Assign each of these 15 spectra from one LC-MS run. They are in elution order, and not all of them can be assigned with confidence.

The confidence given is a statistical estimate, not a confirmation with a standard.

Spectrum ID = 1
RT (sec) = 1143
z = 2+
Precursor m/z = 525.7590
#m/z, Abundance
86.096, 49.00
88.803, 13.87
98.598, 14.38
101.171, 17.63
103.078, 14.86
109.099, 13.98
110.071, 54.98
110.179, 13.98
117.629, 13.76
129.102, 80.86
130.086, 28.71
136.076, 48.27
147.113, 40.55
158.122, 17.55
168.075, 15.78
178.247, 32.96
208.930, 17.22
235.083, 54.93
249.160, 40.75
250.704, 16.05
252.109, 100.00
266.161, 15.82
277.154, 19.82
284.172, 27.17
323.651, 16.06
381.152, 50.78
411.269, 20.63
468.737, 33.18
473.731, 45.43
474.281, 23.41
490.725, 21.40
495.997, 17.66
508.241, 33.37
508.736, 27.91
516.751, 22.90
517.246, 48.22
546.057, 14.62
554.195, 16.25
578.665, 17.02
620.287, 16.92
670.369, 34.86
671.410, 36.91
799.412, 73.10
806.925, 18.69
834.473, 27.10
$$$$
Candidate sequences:
- NHEIWSHK (almost certain, 99%)
Share of listed intensity explained: 52%
Peak assignments:
  86.096 Imm-L/I
  110.071 Imm-H
  129.102 y1-H2O
  130.086 y1-NH3
  147.113 y1
  235.083 b2-NH3
  252.109 b2
  266.161 y2-H2O
  284.172 y2
  381.152 b3
  468.737 y7 2+
  516.751 prec-H2O 2+
  517.246 prec-NH3 2+
  670.369 y5
  799.412 y6

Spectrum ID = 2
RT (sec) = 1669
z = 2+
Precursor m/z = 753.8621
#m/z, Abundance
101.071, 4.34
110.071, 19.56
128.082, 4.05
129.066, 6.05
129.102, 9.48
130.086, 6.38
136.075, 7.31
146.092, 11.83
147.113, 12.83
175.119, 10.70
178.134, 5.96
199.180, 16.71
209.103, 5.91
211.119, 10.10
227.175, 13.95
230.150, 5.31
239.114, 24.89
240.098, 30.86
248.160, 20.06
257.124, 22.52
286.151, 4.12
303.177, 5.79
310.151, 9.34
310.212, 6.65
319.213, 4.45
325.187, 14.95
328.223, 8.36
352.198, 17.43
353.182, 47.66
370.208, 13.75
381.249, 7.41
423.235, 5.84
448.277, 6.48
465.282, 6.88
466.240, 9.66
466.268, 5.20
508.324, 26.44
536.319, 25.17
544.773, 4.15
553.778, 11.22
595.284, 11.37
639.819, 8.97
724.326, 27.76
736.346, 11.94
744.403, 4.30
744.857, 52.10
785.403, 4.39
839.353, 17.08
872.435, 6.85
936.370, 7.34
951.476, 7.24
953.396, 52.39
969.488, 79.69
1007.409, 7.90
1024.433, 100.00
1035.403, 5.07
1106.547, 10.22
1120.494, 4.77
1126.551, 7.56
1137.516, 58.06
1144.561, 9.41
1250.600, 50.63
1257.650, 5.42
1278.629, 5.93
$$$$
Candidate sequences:
- QQLLANDEEYQR (almost certain, 99%)
Share of listed intensity explained: 60%
Peak assignments:
  101.071 a1
  136.075 Imm-Y
  175.119 y1
  239.114 b2-H2O
  240.098 b2-NH3
  257.124 b2
  286.151 y2-NH3
  303.177 y2
  352.198 b3-H2O
  353.182 b3-NH3
  370.208 b3
  465.282 b4-H2O
  466.240 y3
  466.268 b4-NH3
  536.319 b5-H2O
  595.284 y4
  724.326 y5
  744.857 prec-H2O 2+
  839.353 y6
  936.370 y7-NH3
  953.396 y7
  1007.409 y8-NH3
  1024.433 y8
  1120.494 y9-NH3
  1137.516 y9
  1250.600 y10
Likely also present: LLTAHPSSSYSLTK, charge 2, m/z 752.90; its peaks: y1 147.113, b2 227.175, y2 248.160, b3 328.223, y4 448.277, y7 785.403, y8 872.435, y9 969.488, y10 1106.547, b11 1144.561, b12 1257.650, y12 1278.629

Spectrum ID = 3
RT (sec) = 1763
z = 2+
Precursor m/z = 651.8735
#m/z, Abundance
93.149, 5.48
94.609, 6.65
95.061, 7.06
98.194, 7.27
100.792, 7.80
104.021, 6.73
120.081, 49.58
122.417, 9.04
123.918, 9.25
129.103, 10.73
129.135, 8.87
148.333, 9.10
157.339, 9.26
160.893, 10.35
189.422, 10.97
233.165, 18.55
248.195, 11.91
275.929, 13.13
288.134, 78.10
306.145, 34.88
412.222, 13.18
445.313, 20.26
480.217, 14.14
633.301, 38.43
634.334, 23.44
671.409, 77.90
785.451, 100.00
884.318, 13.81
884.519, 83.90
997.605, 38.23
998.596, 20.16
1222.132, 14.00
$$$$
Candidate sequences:
- GTFLVNPEGKIK (highly likely, 90%)
Share of listed intensity explained: 65% | Protein match: Alkyl hydroperoxide reductase C (ahpC, A0A0H5B3W0) | Species: Prevotella intermedia
Peak assignments:
  120.081 Imm-F
  129.103 y1-H2O
  288.134 b3-H2O
  306.145 b3
  412.222 int. PEGK
  445.313 y4
  671.409 y6
  785.451 y7
  884.519 y8
  997.605 y9

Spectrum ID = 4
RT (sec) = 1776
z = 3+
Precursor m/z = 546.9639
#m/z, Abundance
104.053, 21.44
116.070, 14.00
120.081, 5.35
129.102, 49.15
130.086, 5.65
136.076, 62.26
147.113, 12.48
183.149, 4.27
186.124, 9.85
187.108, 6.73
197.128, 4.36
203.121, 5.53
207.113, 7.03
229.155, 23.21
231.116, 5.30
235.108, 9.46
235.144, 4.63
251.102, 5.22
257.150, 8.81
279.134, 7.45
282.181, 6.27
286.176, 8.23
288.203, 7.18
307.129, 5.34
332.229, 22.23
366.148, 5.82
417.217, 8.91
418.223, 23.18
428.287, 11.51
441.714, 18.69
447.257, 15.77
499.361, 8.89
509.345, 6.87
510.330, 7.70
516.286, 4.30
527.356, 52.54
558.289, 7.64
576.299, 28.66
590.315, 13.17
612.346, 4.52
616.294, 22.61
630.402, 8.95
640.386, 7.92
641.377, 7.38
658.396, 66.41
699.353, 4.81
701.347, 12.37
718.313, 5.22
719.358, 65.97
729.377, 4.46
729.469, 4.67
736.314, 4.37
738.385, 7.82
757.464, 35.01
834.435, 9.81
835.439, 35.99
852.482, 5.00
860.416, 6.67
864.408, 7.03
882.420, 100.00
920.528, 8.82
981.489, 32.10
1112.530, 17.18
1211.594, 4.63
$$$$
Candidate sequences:
- KLTVVMVYEEDGKK (highly likely, 90%)
Share of listed intensity explained: 22%
Peak assignments:
  104.053 Imm-M
  129.102 y1-H2O
  130.086 y1-NH3
  136.076 Imm-Y
  147.113 y1
  332.229 y3
  447.257 y4
  558.289 y5-H2O
  576.299 y5
  699.353 y12 2+
Likely also present: AYMIPADGEK, charge 2, m/z 547.76; its peaks: b2 235.108, b3 366.148, y6 616.294, y7 729.377, y8 860.416

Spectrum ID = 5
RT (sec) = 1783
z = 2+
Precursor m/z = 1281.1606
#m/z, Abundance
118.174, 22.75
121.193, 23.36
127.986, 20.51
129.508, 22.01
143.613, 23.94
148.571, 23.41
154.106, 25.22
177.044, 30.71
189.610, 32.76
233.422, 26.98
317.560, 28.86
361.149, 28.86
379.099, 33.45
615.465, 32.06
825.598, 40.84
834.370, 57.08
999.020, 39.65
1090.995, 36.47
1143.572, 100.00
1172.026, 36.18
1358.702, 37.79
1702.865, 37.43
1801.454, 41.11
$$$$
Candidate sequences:
- VSGVSSIQTGSTVSKPVIHGMYGNR (about even, 60%)
Peak assignments:
  834.370 y7
  1143.572 y10
  1358.702 y12
  1702.865 y16

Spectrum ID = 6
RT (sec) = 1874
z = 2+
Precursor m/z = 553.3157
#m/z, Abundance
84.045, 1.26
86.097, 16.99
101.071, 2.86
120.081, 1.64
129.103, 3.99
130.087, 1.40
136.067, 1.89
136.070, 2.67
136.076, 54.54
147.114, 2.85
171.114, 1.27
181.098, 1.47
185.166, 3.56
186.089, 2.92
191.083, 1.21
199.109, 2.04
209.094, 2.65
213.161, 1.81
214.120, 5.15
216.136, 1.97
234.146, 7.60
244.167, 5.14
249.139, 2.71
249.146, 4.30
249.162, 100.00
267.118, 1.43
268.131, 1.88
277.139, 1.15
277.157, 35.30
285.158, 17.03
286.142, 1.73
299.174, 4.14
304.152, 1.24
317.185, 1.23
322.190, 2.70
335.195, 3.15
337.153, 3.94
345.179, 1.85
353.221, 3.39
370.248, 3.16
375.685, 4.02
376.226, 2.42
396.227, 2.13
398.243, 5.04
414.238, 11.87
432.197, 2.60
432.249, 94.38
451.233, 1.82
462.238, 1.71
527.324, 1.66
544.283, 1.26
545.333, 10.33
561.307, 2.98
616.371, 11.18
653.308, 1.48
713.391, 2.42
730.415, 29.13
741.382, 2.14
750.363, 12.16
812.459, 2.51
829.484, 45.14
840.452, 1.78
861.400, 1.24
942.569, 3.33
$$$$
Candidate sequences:
- YIVNAIPTSK (almost certain, 99%)
Share of listed intensity explained: 87%
Peak assignments:
  86.097 Imm-L/I
  129.103 y1-H2O
  130.087 y1-NH3
  136.076 Imm-Y
  147.114 y1
  171.114 int. PT-CO
  181.098 int. PT-H2O
  185.166 int. IV-CO
  186.089 int. NA
  199.109 int. PT
  213.161 int. IV
  214.120 int. VN
  216.136 y2-H2O
  234.146 y2
  249.162 a2
  268.131 int. PTS-H2O
  277.157 b2
  285.158 int. VNA
  286.142 int. PTS
  299.174 int. NAI
  317.185 y3-H2O
  335.195 y3
  376.226 b3
  396.227 int. NAIP
  398.243 int. IVNA
  414.238 y4-H2O
  432.249 y4
  527.324 y5-H2O
  544.283 b5-NH3
  545.333 y5
  561.307 b5
  616.371 y6
  713.391 y7-NH3
  730.415 y7
  812.459 y8-NH3
  829.484 y8
  942.569 y9

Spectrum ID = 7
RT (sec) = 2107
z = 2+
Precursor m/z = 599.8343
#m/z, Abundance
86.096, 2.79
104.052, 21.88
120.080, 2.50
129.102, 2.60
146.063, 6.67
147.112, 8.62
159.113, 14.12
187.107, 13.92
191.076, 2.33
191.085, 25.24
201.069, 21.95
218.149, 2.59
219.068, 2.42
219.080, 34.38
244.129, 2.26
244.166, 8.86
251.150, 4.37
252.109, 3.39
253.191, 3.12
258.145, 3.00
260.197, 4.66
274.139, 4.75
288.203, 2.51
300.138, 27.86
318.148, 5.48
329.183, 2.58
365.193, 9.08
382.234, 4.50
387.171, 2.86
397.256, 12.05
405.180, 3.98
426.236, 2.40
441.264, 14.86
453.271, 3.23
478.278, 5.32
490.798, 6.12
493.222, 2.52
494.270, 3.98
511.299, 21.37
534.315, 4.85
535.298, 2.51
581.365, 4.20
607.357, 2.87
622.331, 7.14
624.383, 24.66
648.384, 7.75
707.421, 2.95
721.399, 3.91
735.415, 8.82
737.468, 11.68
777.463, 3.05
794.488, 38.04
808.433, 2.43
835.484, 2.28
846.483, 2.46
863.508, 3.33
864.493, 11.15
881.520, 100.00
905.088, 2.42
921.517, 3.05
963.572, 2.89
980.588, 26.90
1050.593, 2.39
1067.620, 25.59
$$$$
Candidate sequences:
- MSVSGIINHLK (almost certain, 99%)
Share of listed intensity explained: 84% | Protein match: DNA polymerase III subunit gamma/tau (dnaX, A0A2M8TRD9) | Species: Prevotella intermedia
Peak assignments:
  86.096 Imm-L/I
  104.052 Imm-M
  129.102 y1-H2O
  147.112 y1
  159.113 int. SV-CO
  187.107 int. SV
  191.085 a2
  201.069 b2-H2O
  219.080 b2
  244.129 int. VSG
  251.150 int. HL
  252.109 int. NH
  258.145 int. SGI
  260.197 y2
  274.139 int. SVS
  300.138 b3-H2O
  318.148 b3
  365.193 int. INH
  387.171 b4-H2O
  397.256 y3
  405.180 b4
  441.264 y8 2+
  478.278 int. IINH
  490.798 y9 2+
  494.270 y4-NH3
  511.299 y4
  534.315 y10 2+
  607.357 y5-NH3
  624.383 y5
  737.468 y6
  777.463 y7-NH3
  794.488 y7
  863.508 y8-H2O
  864.493 y8-NH3
  881.520 y8
  980.588 y9
  1050.593 y10-NH3
  1067.620 y10

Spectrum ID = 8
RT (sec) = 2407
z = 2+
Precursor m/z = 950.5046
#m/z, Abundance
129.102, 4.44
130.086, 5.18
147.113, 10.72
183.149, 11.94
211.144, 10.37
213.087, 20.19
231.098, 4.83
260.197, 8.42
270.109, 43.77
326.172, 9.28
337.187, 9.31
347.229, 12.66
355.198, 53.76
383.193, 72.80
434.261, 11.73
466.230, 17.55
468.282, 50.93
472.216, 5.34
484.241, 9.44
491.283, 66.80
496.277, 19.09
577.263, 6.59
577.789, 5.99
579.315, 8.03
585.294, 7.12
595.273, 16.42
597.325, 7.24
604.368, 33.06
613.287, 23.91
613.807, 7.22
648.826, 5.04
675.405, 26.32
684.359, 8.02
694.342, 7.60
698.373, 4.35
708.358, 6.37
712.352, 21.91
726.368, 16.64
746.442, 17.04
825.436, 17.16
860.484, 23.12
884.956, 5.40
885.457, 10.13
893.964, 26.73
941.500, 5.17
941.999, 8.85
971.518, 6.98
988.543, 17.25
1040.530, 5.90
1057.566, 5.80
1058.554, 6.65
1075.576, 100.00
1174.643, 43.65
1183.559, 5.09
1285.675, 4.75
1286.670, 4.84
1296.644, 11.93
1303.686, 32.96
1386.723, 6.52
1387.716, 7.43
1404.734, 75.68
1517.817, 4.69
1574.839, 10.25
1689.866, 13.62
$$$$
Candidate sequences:
- IPDGITEVSQNAAIGSSIK (almost certain, 99%)
Share of listed intensity explained: 89%
Peak assignments:
  129.102 y1-H2O
  130.086 y1-NH3
  147.113 y1
  183.149 a2
  211.144 b2
  213.087 int. PD
  231.098 int. TE
  260.197 y2
  270.109 int. PDG
  326.172 b3
  347.229 y3
  355.198 a4
  383.193 b4
  434.261 y4
  468.282 a5
  484.241 int. PDGIT
  491.283 y5
  496.277 b5
  579.315 b6-H2O
  597.325 b6
  604.368 y6
  613.287 int. PDGITE
  675.405 y7
  698.373 a7
  708.358 b7-H2O
  726.368 b7
  746.442 y8
  825.436 b8
  860.484 y9
  884.956 y18-H2O 2+
  885.457 y18-NH3 2+
  893.964 y18 2+
  941.500 prec-H2O 2+
  941.999 prec-NH3 2+
  971.518 y10-NH3
  988.543 y10
  1040.530 b10
  1057.566 y11-H2O
  1058.554 y11-NH3
  1075.576 y11
  1174.643 y12
  1285.675 y13-H2O
  1286.670 y13-NH3
  1296.644 b13
  1303.686 y13
  1386.723 y14-H2O
  1387.716 y14-NH3
  1404.734 y14
  1517.817 y15
  1574.839 y16
  1689.866 y17

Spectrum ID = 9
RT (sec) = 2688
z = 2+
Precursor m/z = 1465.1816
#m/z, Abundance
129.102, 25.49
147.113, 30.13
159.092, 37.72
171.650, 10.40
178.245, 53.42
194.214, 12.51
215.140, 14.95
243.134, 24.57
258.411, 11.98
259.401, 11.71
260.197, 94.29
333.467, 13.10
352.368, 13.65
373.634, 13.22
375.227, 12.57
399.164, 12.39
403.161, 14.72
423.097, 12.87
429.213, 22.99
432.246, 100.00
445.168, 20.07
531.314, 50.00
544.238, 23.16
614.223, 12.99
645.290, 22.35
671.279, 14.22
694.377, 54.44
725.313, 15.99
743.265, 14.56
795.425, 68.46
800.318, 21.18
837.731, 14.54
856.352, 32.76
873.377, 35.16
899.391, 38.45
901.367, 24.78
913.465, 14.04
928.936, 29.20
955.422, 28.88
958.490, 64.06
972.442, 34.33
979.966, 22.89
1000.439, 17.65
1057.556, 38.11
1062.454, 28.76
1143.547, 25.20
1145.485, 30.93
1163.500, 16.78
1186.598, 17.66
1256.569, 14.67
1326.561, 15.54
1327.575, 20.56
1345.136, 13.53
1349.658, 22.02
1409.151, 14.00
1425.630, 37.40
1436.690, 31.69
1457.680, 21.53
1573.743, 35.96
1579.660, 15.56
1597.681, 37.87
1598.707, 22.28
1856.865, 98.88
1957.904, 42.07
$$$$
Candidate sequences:
- IEWTDNNVTPGEHSYEVYTYVGDLK (almost certain, 99%)
Share of listed intensity explained: 61%
Peak assignments:
  129.102 y1-H2O
  147.113 y1
  159.092 Imm-W
  215.140 a2
  243.134 b2
  260.197 y2
  375.227 y3
  403.161 int. WTD
  429.213 b3
  432.246 y4
  445.168 int. TDNN
  531.314 y5
  645.290 b5
  671.279 int. PGEHSY
  694.377 y6
  795.425 y7
  856.352 b7-NH3
  873.377 b7
  928.936 y16 2+
  955.422 b8-NH3
  958.490 y8
  972.442 b8
  1057.556 y9
  1186.598 y10
  1349.658 y11
  1436.690 y12
  1573.743 y13
  1856.865 y16
  1957.904 y17

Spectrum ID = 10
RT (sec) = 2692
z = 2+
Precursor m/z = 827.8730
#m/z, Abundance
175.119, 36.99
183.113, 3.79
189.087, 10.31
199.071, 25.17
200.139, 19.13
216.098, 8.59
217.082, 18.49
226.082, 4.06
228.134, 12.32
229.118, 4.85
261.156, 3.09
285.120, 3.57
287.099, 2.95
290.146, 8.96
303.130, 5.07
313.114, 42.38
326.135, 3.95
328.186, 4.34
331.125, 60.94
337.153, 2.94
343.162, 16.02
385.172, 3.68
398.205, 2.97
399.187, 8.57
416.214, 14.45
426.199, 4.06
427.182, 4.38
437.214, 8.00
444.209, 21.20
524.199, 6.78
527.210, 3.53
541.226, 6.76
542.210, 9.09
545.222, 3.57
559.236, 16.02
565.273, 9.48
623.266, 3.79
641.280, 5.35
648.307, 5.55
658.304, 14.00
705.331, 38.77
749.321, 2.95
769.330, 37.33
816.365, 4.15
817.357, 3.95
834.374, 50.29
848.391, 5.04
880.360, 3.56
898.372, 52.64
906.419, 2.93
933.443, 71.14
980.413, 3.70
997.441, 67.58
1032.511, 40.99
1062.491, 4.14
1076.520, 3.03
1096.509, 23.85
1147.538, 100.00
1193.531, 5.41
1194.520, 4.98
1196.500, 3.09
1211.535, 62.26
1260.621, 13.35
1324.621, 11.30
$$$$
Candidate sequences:
- DTNIDVVEGM(ox)QFDR (almost certain, 99%)
Share of listed intensity explained: 92%
Peak assignments:
  175.119 y1
  189.087 a2
  199.071 b2-H2O
  200.139 int. NI-CO
  216.098 int. TN
  217.082 b2
  228.134 int. NI
  229.118 int. ID
  290.146 y2
  303.130 a3
  313.114 b3-H2O
  328.186 int. IDV
  331.125 b3
  343.162 int. NID
  416.214 a4
  426.199 b4-H2O
  427.182 b4-NH3
  437.214 y3
  444.209 b4
  541.226 b5-H2O
  542.210 b5-NH3
  559.236 b5
  565.273 y4
  641.280 b6-NH3
  648.307 y5-CH4SO
  658.304 b6
  705.331 y6-CH4SO
  769.330 y6
  834.374 y7-CH4SO
  880.360 y7-H2O
  898.372 y7
  933.443 y8-CH4SO
  980.413 y8-NH3
  997.441 y8
  1032.511 y9-CH4SO
  1096.509 y9
  1147.538 y10-CH4SO
  1193.531 y10-H2O
  1194.520 y10-NH3
  1211.535 y10
  1260.621 y11-CH4SO
  1324.621 y11

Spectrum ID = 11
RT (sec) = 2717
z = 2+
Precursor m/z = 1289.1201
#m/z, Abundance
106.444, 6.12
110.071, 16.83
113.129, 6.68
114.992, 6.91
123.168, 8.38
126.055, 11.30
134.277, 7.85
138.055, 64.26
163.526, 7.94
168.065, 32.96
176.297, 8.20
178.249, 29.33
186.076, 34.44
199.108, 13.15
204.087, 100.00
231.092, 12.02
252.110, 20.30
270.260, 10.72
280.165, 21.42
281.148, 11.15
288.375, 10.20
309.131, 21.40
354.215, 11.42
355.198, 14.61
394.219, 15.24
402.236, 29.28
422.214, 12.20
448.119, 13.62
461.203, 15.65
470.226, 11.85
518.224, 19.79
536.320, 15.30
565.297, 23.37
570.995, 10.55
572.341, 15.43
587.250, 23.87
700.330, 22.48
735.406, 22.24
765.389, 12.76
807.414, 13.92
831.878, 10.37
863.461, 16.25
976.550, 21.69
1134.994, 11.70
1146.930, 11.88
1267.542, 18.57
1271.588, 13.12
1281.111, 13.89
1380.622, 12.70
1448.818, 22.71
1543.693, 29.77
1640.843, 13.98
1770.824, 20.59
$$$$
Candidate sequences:
- HNGITGNIQVYIEEEDNDTFIR (highly likely, 90%)
Share of listed intensity explained: 21% | Protein match: Chaperone protein DnaJ (dnaJ, A0A3R7XKN5) | Species: Prevotella intermedia
Peak assignments:
  110.071 Imm-H
  252.110 b2
  309.131 b3
  394.219 a4
  422.214 b4
  536.320 y4
  765.389 y6
  807.414 b8
  1267.542 y10
  1380.622 y11
  1543.693 y12
  1770.824 y14

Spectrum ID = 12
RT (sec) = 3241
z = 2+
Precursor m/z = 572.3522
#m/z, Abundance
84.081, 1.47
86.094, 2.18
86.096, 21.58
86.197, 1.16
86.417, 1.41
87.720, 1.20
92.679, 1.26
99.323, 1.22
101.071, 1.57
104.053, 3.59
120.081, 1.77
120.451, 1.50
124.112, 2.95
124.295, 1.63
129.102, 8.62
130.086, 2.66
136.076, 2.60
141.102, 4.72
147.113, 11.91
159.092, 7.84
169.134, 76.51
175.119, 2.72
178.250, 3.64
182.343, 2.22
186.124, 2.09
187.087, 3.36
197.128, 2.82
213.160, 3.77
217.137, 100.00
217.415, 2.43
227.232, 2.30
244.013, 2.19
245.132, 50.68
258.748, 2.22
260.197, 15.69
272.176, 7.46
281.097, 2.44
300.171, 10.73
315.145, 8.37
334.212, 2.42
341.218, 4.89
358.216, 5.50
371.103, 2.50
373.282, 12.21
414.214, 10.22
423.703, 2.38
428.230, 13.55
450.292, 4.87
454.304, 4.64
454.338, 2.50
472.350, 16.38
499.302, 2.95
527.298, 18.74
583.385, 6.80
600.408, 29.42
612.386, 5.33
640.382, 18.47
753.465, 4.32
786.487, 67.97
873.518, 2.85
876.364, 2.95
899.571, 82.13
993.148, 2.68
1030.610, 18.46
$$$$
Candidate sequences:
- LMLWQVLLK (almost certain, 99%)
Share of listed intensity explained: 76%
Peak assignments:
  84.081 Imm-K-NH3
  86.096 Imm-L/I
  101.071 Imm-Q
  104.053 Imm-M
  129.102 y1-H2O
  130.086 y1-NH3
  147.113 y1
  159.092 Imm-W
  213.160 int. VL
  217.137 a2
  245.132 b2
  260.197 y2
  272.176 int. LW-CO
  300.171 int. LW
  315.145 int. WQ
  341.218 int. QVL
  358.216 b3
  373.282 y3
  414.214 int. WQV
  428.230 int. LWQ
  450.292 y7 2+
  454.304 int. QVLL
  454.338 y4-H2O
  472.350 y4
  527.298 int. LWQV
  583.385 y5-NH3
  600.408 y5
  786.487 y6
  899.571 y7
  1030.610 y8

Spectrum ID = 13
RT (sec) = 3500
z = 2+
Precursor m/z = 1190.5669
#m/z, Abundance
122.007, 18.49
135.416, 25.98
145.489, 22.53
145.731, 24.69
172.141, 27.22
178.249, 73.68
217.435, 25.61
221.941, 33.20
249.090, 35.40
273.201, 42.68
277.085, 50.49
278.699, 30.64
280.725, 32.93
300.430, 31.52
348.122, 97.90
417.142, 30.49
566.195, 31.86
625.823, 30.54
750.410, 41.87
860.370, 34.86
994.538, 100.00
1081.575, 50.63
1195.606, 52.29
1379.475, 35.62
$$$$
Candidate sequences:
- M(ox)EASMYEILTNSPFFNGLTAK (highly likely, 90%)
Share of listed intensity explained: 50%
Peak assignments:
  249.090 a2
  277.085 b2
  348.122 b3
  417.142 b4-H2O
  566.195 b5
  750.410 y7
  994.538 y9
  1081.575 y10
  1195.606 y11

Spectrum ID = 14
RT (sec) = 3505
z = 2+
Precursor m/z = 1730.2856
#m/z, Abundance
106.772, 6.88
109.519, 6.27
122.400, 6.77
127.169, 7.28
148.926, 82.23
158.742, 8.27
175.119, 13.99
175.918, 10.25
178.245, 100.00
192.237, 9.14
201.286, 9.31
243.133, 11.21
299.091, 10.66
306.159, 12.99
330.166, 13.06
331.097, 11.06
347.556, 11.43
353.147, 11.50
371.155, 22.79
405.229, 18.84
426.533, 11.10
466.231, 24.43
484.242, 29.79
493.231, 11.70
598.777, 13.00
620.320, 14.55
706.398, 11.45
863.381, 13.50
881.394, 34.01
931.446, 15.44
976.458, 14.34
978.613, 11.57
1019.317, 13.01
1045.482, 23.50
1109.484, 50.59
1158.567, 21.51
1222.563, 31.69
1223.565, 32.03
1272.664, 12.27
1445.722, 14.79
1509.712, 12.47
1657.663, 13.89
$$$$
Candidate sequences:
- ETASIYTDILESTM(ox)DTYSSIINNNM(ox)NTVMR (highly likely, 90%)
Share of listed intensity explained: 49%
Peak assignments:
  175.119 y1
  306.159 y2
  330.166 int. TDI
  371.155 b4-H2O
  405.229 y3
  484.242 b5-H2O
  493.231 int. IYTD
  620.320 y5
  863.381 b8-H2O
  881.394 b8
  931.446 y8-CH4SO
  976.458 b9-H2O
  1045.482 y9-CH4SO
  1109.484 y9
  1158.567 y10-CH4SO
  1222.563 y10
  1223.565 y10 isotope
  1445.722 y13-CH4SO
  1509.712 y13

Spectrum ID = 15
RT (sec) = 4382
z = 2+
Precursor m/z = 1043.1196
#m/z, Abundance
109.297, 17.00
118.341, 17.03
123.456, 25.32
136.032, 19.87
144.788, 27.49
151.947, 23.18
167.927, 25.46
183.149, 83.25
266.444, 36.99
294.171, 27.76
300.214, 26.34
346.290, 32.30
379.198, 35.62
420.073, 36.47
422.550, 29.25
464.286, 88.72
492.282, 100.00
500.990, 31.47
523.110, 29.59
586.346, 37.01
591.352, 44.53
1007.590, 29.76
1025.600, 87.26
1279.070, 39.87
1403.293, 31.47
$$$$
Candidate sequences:
- (pyro)-QGIPIVLSGVLPNVENVLLK (about even, 60%)
Peak assignments:
  379.198 b4
  464.286 a5
  492.282 b5
  591.352 b6
  1007.590 y9-H2O
  1025.600 y9

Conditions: Origin (species): Prevotella intermedia ATCC 25611 = DSM 20706. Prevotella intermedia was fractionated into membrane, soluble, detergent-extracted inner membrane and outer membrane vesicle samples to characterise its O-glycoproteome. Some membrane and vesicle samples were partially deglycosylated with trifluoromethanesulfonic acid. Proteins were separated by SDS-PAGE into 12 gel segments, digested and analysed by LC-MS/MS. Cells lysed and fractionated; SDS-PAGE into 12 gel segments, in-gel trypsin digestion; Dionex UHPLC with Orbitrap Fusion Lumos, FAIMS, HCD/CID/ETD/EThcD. Recorded for this sample: strain: ATCC 25611. Enzyme: trypsin. The mass spectrometer used for acquisition was Orbitrap Fusion Lumos.